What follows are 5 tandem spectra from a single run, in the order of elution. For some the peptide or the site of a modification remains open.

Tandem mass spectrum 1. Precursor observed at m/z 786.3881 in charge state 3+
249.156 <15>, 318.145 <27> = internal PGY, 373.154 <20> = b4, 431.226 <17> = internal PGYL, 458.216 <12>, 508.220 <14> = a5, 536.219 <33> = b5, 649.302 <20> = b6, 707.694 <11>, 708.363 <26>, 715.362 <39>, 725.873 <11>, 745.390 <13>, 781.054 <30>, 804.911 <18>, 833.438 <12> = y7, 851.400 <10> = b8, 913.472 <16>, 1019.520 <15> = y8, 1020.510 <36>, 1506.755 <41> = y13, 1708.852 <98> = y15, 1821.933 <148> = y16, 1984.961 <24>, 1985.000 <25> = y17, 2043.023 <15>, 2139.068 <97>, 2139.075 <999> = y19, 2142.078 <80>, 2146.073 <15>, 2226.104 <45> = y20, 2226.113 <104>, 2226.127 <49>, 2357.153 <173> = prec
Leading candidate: MSPGYLTTGPGIYWSKDENLK
Assignment confidence: high
Bonds covered: 8 of 20 | Precursor neutral mass: 2356.142 Da | Residues the ladder does not order: P3-G4, G9-Y13, S15-K21

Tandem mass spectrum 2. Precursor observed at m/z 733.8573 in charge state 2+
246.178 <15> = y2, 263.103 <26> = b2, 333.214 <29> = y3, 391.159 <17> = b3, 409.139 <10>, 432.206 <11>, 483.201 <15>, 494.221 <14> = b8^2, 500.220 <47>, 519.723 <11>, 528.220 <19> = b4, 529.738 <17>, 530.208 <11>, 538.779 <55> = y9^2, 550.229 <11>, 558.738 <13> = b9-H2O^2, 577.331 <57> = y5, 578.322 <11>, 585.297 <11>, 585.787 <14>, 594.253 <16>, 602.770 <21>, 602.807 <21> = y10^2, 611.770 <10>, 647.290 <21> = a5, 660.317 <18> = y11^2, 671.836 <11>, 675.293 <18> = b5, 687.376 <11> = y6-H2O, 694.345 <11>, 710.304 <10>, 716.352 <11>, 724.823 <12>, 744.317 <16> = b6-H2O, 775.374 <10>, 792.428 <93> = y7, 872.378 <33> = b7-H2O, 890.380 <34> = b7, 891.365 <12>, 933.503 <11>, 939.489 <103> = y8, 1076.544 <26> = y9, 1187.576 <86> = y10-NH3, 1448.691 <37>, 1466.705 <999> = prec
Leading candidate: FDQHFSQPFSVK
Assignment confidence: very high
Bonds covered: 9 of 11 | Precursor neutral mass: 1465.700 Da | Residues the ladder does not order: S6-Q7, V11-K12

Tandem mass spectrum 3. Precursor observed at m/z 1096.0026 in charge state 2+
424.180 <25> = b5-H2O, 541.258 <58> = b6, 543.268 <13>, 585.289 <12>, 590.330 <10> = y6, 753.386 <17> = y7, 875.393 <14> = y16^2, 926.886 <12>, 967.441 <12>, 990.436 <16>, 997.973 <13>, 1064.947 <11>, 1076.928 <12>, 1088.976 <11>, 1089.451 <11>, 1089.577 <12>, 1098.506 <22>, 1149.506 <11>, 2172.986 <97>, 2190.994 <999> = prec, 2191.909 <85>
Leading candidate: PDGTAVTTMDAQSYYTTVGGR
Assignment confidence: low
Precursor neutral mass: 2189.991 Da

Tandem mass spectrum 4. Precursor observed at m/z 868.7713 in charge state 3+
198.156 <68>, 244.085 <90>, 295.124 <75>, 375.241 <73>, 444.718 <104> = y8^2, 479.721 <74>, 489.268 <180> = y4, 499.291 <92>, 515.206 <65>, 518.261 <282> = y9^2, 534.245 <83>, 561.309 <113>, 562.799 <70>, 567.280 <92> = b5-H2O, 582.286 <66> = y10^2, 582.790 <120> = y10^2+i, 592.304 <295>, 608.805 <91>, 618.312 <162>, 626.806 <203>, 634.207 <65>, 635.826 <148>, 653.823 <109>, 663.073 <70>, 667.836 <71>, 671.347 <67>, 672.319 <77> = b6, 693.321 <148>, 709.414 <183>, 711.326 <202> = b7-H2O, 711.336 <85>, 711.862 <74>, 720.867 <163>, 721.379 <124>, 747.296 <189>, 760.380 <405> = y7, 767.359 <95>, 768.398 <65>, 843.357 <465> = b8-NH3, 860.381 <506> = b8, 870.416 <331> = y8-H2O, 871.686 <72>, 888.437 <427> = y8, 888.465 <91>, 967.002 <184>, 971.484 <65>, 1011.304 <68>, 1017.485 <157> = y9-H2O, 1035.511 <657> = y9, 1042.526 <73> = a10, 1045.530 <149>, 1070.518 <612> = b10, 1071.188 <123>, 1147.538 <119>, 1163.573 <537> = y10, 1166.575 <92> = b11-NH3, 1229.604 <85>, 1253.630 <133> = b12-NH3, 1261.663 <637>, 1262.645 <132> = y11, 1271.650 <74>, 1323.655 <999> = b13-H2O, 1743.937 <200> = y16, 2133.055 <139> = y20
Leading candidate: ELIDNSGMPILSAVQFQEAADQVK picked at isotope +1
Assignment confidence: high
Bonds covered: 10 of 23 | Precursor neutral mass: 2603.292 Da (M+1 peak) | Residues the ladder does not order: E1-D4, N5-S6, G7-M8, P9-I10, L11-A13, E18-A20, D21-K24

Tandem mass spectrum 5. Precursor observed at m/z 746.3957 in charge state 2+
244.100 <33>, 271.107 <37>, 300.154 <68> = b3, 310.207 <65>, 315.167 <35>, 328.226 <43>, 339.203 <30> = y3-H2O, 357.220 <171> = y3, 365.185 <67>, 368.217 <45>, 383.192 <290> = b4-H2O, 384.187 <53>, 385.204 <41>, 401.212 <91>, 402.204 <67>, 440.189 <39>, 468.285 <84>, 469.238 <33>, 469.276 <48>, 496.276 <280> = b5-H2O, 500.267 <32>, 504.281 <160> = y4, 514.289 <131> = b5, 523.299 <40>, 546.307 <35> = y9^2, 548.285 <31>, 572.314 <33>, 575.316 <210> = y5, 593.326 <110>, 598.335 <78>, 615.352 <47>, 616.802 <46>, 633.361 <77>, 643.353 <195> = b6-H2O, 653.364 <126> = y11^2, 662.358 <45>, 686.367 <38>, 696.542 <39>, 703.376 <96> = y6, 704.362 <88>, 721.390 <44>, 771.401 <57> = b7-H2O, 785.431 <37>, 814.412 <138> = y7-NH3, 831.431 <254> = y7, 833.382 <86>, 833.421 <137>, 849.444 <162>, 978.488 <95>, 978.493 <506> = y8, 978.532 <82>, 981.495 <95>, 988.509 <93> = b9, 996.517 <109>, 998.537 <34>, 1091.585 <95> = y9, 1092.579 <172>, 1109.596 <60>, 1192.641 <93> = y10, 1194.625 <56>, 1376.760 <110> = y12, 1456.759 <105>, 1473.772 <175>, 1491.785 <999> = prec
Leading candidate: DALTLFQQAFD(-h2o)LK
Assignment confidence: high
Bonds covered: 10 of 12 | Precursor neutral mass: 1490.777 Da | Residues the ladder does not order: D11-K13

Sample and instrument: This one is from Flavobacterium johnsoniae. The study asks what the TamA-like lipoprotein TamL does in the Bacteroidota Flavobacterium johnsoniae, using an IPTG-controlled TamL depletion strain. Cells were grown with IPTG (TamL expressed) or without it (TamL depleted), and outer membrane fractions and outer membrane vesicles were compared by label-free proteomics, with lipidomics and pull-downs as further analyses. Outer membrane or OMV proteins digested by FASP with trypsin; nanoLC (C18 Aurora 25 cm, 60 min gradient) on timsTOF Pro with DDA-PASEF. Experimental condition: medium: CYE medium. Protease: trypsin. Instrument used: timsTOF Pro.